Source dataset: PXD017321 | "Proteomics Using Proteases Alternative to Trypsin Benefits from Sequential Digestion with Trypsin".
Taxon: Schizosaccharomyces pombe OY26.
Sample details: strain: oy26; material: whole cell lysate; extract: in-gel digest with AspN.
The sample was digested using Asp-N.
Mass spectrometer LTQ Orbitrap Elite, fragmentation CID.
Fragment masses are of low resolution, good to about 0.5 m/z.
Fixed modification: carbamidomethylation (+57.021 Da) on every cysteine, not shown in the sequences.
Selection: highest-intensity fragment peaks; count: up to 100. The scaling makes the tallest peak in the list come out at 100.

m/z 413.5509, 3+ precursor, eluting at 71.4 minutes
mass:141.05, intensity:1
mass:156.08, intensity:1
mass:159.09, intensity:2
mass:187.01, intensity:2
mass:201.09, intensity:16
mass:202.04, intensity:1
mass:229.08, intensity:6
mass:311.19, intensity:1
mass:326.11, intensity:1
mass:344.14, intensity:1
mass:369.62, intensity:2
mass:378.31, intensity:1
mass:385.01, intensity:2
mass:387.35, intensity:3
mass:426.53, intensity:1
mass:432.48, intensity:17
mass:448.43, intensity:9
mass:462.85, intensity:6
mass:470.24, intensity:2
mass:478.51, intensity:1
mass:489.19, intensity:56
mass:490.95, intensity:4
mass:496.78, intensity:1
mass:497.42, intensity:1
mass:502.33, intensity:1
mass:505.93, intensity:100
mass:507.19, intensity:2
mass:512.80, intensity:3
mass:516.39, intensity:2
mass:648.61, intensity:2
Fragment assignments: 448.43 (y8^2+); 505.93 (y9^2+); 229.08 (b2); 489.19 (b9^2+); 201.09 (a2)
Assignment: DIDASSFIKRS
Probability: 99%
Chemical formula: C53H87N15O19
Theoretical neutral mass: 1237.6303 Da
Error: +0.5 ppm
Explained intensity: 74%
Bonds covered: 3 of 10
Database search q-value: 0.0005
Protein match: Heat shock protein homolog pss1 (pss1, O59838)
Residues the ladder does not order: D1-I2, A4-K9, R10-S11